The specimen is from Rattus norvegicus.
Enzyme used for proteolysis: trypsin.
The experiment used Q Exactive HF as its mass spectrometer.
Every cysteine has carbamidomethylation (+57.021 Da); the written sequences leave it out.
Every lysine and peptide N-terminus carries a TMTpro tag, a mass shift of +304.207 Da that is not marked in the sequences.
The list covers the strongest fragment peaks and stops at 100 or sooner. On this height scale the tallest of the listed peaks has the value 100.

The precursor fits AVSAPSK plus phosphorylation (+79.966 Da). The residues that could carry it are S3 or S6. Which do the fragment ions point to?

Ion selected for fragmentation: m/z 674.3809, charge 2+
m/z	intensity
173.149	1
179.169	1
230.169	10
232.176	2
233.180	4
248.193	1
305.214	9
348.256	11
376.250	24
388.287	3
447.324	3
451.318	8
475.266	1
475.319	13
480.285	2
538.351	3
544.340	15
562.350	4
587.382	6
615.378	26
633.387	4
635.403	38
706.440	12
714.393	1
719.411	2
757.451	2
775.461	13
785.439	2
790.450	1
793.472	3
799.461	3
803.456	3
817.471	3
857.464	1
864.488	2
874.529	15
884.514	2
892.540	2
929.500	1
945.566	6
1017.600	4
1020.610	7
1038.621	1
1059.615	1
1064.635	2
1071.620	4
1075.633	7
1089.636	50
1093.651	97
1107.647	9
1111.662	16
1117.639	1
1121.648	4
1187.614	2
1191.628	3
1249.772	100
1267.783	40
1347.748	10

The modification lies on S3, hence AVS[Phospho]APSK. It is S3, and not S6, that fits y2+ at 538.351, y3+ at 635.403 and y4+ at 706.440.

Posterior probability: 99%
Fragment ions:
- whole tag, 305.21
- a1+, 348.26
- b1+, 376.25
- a2+, 447.32
- y1+, 451.32
- b2+, 475.32
- y2+, 538.35
- b3-H3PO4+, 544.34
- b4-H3PO4+, 615.38
- y3+, 635.40
- y4+, 706.44
- y5-H3PO4+, 775.46
- b6-H3PO4+, 799.46
- y6-H3PO4+, 874.53
- precursor+, 1347.75